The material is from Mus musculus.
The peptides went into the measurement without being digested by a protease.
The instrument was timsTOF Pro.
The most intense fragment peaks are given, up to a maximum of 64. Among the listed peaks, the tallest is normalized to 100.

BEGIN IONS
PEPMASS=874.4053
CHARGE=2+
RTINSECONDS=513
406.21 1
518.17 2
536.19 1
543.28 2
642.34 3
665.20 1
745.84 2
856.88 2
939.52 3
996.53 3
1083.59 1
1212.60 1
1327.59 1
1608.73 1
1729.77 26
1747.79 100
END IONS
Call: QEYDESGPSIVHRKC
Confidence in the match: 90%
Formula: C73H114N22O26S
Monoisotopic mass: 1746.7995 Da
Precursor mass error: -2.0 ppm
Share of listed intensity explained: 80%
Measured neutral mass: 1746.796 Da
Fragment matches:
406.21,y3
518.17,b4-H2O
536.19,b4
543.28,y4
642.34,y5
745.84,y13++
939.52,y8
996.53,y9
1083.59,y10
1212.60,y11
1608.73,b14-H2O
1747.79,p